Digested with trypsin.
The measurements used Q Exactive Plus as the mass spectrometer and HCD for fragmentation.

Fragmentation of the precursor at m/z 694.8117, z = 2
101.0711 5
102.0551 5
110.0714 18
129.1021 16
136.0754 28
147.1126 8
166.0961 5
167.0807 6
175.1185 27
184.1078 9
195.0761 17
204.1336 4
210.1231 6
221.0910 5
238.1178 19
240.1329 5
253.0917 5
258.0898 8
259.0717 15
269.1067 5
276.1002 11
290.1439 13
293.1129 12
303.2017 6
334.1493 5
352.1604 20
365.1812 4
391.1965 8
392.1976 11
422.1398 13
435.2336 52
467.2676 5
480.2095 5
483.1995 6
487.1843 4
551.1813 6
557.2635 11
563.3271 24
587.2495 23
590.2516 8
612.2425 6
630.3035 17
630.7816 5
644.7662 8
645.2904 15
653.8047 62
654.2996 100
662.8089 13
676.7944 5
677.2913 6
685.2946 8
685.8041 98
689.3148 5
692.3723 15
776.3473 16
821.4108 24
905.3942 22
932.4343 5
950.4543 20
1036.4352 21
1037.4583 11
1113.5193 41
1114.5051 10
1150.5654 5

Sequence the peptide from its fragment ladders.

From precursor m/z 694.8117 and charge 2+, the neutral mass comes to 1387.609 Da.

y ions read from the C-terminal end; the starting point is water plus a proton (19.018):
y1 175.1185: +156.1007 = R
y3 435.2336: +260.1151 = possibly L/I + M(+15.99), or P + Y
y4 563.3271: +128.0935 = K
y5 692.3723: +129.0452 = E
y6 821.4108: +129.0385 = E
y7 950.4543: +129.0435 = E
y8 1113.5193: +163.0650 = Y
What is left from the last y ion to MH+: 275.10 = possibly M(+15.99) + Q

Partial sequence: {275.10}YEEEK{260.1151}R.

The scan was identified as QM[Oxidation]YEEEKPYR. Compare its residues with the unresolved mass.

275.10: QM[Oxidation], 275.094 by calculation
260.1151: PY, 260.116 by calculation
Peptide mass: 1387.608 Da (calculated).

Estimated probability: 99%
Fragment ions: 101.0711 a1 | 102.0551 imm. E | 136.0754 imm. Y | 175.1185 y1 | 258.0898 b2-H2O | 259.0717 b2-NH3 | 276.1002 b2 | 293.1129 int. YE | 422.1398 b3-NH3 | 435.2336 y3 | 551.1813 b4-NH3 | 557.2635 y8 2+ | 563.3271 y4 | 630.7816 y9 2+ | 662.8089 precursor-CH4SO 2+ | 685.8041 precursor-H2O 2+ | 692.3723 y5 | 821.4108 y6 | 950.4543 y7 | 1113.5193 y8
Likely also present: VDHMESVGQDDR, charge 2, m/z 694.30; its peaks: 290.1439 y2 | 352.1604 b3 | 483.1995 b4 | 590.2516 y5 | 612.2425 b5 | 689.3148 y6 | 776.3473 y7 | 905.3942 y8 | 1036.4352 y9